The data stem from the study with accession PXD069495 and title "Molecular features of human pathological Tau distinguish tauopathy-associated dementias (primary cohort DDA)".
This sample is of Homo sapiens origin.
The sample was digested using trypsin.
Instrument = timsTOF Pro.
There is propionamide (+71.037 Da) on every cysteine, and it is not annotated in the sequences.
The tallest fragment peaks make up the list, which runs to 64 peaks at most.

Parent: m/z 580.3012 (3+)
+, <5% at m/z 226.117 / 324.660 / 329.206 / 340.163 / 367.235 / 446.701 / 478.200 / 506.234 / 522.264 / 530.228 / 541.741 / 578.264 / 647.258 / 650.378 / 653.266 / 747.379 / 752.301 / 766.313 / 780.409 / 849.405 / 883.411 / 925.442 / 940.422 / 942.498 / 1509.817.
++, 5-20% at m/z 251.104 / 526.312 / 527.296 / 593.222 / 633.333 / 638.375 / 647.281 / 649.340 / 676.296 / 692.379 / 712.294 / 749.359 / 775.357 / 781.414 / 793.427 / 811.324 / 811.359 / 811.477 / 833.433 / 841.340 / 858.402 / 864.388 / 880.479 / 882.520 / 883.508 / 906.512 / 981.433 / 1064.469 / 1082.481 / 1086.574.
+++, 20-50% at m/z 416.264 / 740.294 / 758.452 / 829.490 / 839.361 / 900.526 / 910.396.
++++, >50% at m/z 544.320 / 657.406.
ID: SM(+15.99)DKDFVAATIQAIGR, 99%
Formula: C74H123N21O25S | Monoisotopic mass: 1737.8720 Da | Share of listed intensity explained: 71% | Bond coverage: 9 of 15 | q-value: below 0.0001 | From protein: AP-3 complex subunit beta-2 (AP3B2, Q13367) | Residues: 420-435 | Observed mass: 1737.882 Da | Stretches of unproven order: S1-K4, A13-R16
Labelled peaks: 329.206 -> y6++, 416.264 -> y4, 446.701 -> b8-H2O++, 478.200 -> b4, 527.296 -> y5-NH3, 541.741 -> b10++, 544.320 -> y5, 593.222 -> b5, 657.406 -> y6, 676.296 -> b6-CH4SO, 712.294 -> a6, 740.294 -> b6, 758.452 -> y7, 775.357 -> b7-CH4SO, 811.477 -> y8-H2O, 829.490 -> y8, 839.361 -> b7, 882.520 -> y9-H2O, 883.508 -> y9-NH3, 900.526 -> y9, 910.396 -> b8, 981.433 -> b9, 1064.469 -> b10-H2O, 1082.481 -> b10